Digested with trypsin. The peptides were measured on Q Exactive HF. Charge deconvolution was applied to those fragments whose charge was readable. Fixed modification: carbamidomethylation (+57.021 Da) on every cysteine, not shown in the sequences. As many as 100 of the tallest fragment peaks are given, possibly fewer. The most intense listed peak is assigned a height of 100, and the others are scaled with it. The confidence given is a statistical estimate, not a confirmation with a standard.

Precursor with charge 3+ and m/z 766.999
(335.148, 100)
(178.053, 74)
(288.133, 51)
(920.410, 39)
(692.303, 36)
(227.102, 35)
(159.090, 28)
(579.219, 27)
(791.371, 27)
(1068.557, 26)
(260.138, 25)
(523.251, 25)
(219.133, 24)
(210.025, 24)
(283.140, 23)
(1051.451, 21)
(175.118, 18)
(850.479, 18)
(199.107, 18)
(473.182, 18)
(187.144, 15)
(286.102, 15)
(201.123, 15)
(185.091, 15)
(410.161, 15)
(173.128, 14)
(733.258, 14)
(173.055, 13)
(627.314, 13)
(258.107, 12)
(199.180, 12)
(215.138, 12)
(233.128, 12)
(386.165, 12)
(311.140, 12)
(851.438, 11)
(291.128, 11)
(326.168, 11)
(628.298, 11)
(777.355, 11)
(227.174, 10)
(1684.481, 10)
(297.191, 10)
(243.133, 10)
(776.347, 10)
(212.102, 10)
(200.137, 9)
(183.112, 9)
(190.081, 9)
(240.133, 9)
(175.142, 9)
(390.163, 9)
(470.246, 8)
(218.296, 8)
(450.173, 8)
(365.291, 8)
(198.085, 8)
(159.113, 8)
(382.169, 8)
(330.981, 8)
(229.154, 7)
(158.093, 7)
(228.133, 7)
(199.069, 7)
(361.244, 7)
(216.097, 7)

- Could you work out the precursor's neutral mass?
  The expression (m/z − 1.00728) × 3 evaluates to 2297.975 Da.

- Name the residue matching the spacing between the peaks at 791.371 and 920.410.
  The residue mass of glutamate (E) is 129.043, which matches the gap of 129.039.

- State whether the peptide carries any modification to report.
  No modifications to list.

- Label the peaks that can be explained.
  175.118  y(1) +R
335.148  y(2) +C
450.173  y(3) +D
579.219  y(4) +E
692.303  y(5) +L
791.371  y(6) +V
920.410  y(7) +E
1051.451  y(8) +M
288.133  b(2) +TW
776.347  b(6)
158.093  y(1)-NH3
260.138  a(2)
326.168  int PEV
390.163  int YPE
473.182  int PSCQ
733.258  int PSCQME
159.090  W immonium

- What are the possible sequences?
  TWYPEVPSCQMEVLEDCR
Chance of being right: 99%

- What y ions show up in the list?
  y1, y2, y3, y4, y5, y6, y7 and y8.

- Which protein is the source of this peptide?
  Zona pellucida sperm-binding protein 3 receptor (Zp3r, Q60736), residues 501 to 518.

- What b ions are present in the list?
  b2 and b6.